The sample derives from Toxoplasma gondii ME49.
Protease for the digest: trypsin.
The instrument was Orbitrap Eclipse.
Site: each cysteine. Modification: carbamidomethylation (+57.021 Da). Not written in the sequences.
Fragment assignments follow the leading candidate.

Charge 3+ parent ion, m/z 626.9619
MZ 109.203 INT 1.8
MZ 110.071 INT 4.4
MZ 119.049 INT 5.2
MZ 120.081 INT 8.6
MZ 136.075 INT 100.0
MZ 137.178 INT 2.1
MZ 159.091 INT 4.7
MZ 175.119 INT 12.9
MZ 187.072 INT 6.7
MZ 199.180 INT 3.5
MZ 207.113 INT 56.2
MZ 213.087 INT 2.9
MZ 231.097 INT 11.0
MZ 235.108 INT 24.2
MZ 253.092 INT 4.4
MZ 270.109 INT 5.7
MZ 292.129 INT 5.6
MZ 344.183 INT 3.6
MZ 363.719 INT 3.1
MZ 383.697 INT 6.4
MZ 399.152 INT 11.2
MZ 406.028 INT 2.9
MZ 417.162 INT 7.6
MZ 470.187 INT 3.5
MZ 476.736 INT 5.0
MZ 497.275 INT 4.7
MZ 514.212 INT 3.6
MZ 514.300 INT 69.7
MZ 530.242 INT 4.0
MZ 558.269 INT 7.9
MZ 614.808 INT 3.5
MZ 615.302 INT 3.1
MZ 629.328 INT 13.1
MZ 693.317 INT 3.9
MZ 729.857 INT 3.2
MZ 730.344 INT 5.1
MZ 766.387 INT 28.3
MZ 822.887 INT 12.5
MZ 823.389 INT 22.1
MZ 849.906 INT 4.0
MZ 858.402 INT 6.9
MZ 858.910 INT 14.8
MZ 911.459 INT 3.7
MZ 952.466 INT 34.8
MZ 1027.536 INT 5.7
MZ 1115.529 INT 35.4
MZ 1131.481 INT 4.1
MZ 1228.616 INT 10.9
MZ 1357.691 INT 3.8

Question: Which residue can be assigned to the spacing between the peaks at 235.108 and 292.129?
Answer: Gap 57.021: glycine (G), residue mass 57.021.

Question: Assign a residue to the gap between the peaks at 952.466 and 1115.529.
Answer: The two peaks differ by 163.063; this matches tyrosine (Y), residue mass 163.063.

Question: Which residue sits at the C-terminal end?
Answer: That is arginine (R).

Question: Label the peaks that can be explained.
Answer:
y1 +R	175.119
y4 +PIE	514.300
y5 +D	629.328
y6 +H	766.387
y6^2	383.697
y7 +W	952.466
y7^2	476.736
y8 +Y	1115.529
y8^2	558.269
y9 +I	1228.616
y9^2	614.808
y11^2 +TE	729.857
y13^2 +GE	822.887
y14^2 +A	858.402
b2 +YA	235.108
b3 +G	292.129
y4-17	497.275
a2	207.113
internal GE	187.072
internal DP	213.087
internal ET	231.097
internal HD	253.092
internal TEI	344.183
internal GETE	417.162
immonium H	110.071
immonium Y	136.075
immonium W	159.091
y13^2+i	823.389

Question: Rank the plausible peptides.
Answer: YAGETEIYWHDPIER
Confidence: 99%
Lower-ranked matches: -

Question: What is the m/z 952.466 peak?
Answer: What appears at m/z 952.466 is y7, namely the last 7 residues (WHDPIER), charge 1+.